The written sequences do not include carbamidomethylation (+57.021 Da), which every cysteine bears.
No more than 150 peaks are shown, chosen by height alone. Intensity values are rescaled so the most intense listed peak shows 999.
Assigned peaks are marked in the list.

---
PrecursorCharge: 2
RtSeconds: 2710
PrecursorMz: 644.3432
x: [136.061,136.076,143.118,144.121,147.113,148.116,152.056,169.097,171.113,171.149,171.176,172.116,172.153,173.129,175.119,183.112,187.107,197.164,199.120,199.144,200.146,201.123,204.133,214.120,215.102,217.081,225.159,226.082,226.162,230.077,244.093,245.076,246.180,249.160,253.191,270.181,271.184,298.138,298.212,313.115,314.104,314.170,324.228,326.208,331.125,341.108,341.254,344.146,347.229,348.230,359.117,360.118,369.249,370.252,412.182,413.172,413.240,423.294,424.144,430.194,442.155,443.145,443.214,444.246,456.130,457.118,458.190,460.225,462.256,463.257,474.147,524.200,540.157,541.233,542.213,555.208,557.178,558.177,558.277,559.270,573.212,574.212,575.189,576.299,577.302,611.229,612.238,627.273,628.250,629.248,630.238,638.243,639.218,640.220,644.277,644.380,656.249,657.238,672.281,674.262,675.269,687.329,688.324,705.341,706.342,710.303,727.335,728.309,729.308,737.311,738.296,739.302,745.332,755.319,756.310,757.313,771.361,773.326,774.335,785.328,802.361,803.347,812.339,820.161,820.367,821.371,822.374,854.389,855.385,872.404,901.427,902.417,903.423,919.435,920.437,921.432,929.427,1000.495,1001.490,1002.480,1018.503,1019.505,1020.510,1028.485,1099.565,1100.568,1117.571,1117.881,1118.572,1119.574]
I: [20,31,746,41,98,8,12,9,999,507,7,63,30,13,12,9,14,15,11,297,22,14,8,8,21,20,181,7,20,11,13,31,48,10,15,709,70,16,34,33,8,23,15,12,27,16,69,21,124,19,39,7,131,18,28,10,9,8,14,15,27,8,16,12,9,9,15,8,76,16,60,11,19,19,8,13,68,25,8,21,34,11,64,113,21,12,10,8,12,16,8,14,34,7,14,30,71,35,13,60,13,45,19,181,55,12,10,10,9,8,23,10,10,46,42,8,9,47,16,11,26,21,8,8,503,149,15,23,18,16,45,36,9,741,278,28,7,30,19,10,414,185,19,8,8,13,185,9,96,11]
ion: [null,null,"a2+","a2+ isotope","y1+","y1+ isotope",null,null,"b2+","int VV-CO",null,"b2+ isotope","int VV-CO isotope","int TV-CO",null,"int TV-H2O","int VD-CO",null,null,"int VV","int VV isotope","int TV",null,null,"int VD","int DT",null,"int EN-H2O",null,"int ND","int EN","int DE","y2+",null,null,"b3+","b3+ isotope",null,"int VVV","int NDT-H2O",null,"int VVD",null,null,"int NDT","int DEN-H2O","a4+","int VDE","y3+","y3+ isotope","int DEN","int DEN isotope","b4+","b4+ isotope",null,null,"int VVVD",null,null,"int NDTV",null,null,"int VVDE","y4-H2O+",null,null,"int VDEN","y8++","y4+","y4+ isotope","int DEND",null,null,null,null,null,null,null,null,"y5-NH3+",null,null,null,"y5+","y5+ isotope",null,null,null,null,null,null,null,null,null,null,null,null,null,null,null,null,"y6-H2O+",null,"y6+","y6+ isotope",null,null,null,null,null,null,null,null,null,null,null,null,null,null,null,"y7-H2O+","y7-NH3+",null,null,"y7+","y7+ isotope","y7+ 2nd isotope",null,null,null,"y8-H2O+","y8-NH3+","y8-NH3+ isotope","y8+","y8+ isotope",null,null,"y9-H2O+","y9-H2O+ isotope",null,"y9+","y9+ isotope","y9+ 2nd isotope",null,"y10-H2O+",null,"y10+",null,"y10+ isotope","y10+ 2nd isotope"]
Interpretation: AVVVVDENDTVK - firm
Mods: none
Formula: C55H94N14O21
Theoretical neutral mass: 1286.6718 Da
Explained intensity: 83%
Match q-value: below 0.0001
Organism: Cupriavidus metallidurans
Neutral mass: 1286.672 Da
Residues whose order the peaks leave open: A1-V2

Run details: Biological source: Cupriavidus metallidurans CH34. Experimental condition: medium: Tris-buffered mineral salt medium with sodium gluconate. The digest was prepared with trypsin. Note that the data were acquired on Orbitrap Exploris 480 with HCD fragmentation.